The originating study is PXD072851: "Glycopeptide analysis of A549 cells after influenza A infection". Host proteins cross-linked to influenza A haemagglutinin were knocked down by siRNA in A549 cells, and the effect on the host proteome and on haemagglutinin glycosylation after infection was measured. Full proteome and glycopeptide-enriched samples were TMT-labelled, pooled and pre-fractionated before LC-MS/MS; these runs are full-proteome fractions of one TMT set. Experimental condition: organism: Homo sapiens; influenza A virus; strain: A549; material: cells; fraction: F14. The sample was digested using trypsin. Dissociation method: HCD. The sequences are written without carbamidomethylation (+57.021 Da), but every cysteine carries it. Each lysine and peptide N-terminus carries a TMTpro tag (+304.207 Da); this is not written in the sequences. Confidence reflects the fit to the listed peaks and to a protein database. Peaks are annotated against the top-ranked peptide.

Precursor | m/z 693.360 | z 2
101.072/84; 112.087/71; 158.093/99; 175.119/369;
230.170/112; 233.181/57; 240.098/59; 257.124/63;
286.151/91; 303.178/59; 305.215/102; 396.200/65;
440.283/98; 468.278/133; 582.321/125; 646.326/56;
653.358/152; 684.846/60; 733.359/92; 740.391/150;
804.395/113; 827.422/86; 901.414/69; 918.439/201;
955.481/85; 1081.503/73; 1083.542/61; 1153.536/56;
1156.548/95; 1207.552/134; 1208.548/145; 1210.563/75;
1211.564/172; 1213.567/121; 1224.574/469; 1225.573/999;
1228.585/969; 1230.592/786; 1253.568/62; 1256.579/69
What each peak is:
175.119 → y1
303.178 → y2
646.326 → y5
733.359 → y6
804.395 → y7
918.439 → y8
468.278 → b1
582.321 → b2
653.358 → b3
740.391 → b4
827.422 → b5
955.481 → b6
1083.542 → b7
158.093 → y1-NH3
286.151 → y2-NH3
901.414 → y8-NH3
440.283 → a1
684.846 → p-NH3++
101.072 → Imm-Q
112.087 → Imm-R-NH3
305.215 → tag ion
Sequence: YNASSQQQR
Estimated probability: 0.99
Other contenders: nothing close
Modified residues: only the fixed ones | Formula: C51[13C]7H93N17[15N]2O20 | Calculated mass: 1384.7020 Da | Explained intensity: 34% | Protein match: Rho GTPase-activating protein 12 (ARHGAP12, Q8IWW6) | Protein positions: 391-399 | Measured neutral mass: 1384.705 Da | Order taken from the database: none